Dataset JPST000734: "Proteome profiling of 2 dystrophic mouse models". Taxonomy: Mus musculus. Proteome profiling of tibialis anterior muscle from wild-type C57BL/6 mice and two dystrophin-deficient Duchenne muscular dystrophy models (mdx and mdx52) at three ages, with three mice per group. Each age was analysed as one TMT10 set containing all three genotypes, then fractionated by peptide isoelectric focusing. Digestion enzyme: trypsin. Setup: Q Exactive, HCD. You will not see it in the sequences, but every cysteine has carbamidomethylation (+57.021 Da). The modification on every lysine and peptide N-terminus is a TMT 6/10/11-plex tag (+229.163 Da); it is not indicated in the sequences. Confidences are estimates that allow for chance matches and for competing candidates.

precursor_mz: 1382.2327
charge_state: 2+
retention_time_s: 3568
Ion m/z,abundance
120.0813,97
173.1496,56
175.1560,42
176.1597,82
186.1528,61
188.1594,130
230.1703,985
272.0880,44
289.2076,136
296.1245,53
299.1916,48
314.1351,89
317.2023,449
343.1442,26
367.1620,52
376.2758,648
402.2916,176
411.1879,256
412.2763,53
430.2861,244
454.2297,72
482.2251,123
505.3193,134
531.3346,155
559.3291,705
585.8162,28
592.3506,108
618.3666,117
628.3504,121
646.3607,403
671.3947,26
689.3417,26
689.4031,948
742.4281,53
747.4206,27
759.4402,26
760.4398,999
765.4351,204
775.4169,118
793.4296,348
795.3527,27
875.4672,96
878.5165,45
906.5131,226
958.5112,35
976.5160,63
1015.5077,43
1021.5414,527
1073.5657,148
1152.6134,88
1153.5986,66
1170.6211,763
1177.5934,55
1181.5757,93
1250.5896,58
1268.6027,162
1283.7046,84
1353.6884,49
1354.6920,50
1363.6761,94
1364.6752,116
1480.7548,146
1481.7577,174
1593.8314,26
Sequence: SLESFLDCSLVLPPTDAPSEK
Confidence: very strong
Other contenders: none found
Modifications: only the fixed ones | Formula: C117[13C]8H201N25[15N]2O40S | Calculated monoisotopic mass: 2762.4454 Da | Mass error: +2.0 ppm | Share of listed intensity explained: 92% | From protein: Band 3 anion transport protein (Slc4a1, P04919) | Residues: 323-343 | Neutral mass: 2762.451 Da | Residues the ladder does not order: L10-V11
Peak labels: y_1 +K = 376.2758; y_2 +E = 505.3193; y_3 +S = 592.3506; y_4 +P = 689.4031; y_5 +A = 760.4398; y_6 +D = 875.4672; y_7 +T = 976.5160; y_8 +P = 1073.5657; y_9 +P = 1170.6211; y_10 +L = 1283.7046; b_1 +S = 317.2023; b_2 +L = 430.2861; b_3 +E = 559.3291; b_4 +S = 646.3607; b_5 +F = 793.4296; b_6 +L = 906.5131; b_7 +D = 1021.5414; b_8 +C = 1181.5757; b_9 +S = 1268.6027; b_11 +LV = 1480.7548; b_12 +L = 1593.8314; y_4-H2O = 671.3947; y_5-H2O = 742.4281; y_7-H2O = 958.5112; y_9-H2O = 1152.6134; y_9-NH3 = 1153.5986; b_2-H2O = 412.2763; b_4-H2O = 628.3504; b_5-H2O = 775.4169; b_9-H2O = 1250.5896; b_10-H2O = 1363.6761; a_1 = 289.2076; a_2 = 402.2916; a_3 = 531.3346; a_4 = 618.3666; a_5 = 765.4351; a_6 = 878.5165; internal PTD-H2O = 296.1245; internal PTD = 314.1351; internal PPTD = 411.1879; internal PPTDA = 482.2251; immonium F = 120.0813; intact tag = 230.1703; b_10-H2O+i = 1364.6752; b_11+i = 1481.7577